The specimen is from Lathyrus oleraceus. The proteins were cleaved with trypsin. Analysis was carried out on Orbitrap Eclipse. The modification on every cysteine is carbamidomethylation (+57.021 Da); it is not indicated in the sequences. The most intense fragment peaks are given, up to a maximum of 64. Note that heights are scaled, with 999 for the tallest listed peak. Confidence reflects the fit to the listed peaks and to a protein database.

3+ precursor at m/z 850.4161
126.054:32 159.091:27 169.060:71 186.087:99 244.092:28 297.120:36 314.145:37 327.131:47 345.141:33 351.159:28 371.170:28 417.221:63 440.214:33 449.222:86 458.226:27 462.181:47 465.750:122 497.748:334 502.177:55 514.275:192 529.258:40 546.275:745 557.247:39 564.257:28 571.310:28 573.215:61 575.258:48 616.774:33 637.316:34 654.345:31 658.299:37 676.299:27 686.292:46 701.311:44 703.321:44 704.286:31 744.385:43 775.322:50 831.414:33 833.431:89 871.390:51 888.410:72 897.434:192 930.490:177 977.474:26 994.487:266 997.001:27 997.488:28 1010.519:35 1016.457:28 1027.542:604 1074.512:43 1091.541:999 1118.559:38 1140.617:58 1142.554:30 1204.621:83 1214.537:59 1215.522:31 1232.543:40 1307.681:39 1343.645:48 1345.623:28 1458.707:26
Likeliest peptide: GQQGWM(ox)AIQDTLLPPPVHM(ox)NQR
Confidence: 0.99
Mods: oxidation on M6 and oxidation on M19; Calculated monoisotopic mass: 2548.2315 Da; Precursor error: -2.0 ppm; Intensity explained: 85%; Bond coverage: 16 of 21; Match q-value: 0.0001; From protein: Rhodanese-like domain-containing protein 4A, chloroplastic (KIW84_033341, A0A9D4Y0E4); Position in protein: 231-252; Measured neutral mass: 2548.226 Da
Annotation: 417.22 = y3, 564.26 = y4, 701.31 = y5, 351.16 = y5^2, 897.43 = y7, 449.22 = y7^2, 994.49 = y8, 497.75 = y8^2, 1091.54 = y9, 546.28 = y9^2, 1204.62 = y10, 831.41 = y14^2, 997.00 = y17^2, 1118.56 = y19^2, 186.09 = b2, 314.15 = b3, 371.17 = b4, 557.25 = b5, 704.29 = b6, 775.32 = b7, 888.41 = b8, 1016.46 = b9, 1232.54 = b11, 1345.62 = b12, 1458.71 = b13, 637.32 = y5-64, 930.49 = y8-64, 977.47 = y8-17, 465.75 = y8-64^2, 1027.54 = y9-64, 1074.51 = y9-17, 514.28 = y9-64^2, 169.06 = b2-17, 297.12 = b3-17, 871.39 = b8-17, 1214.54 = b11-18, 1215.52 = b11-17, 244.09 = int QD, 327.13 = int QDT-18, 345.14 = int QDT, 458.23 = int IQDT, 462.18 = int GWM(ox)A, 159.09 = imm W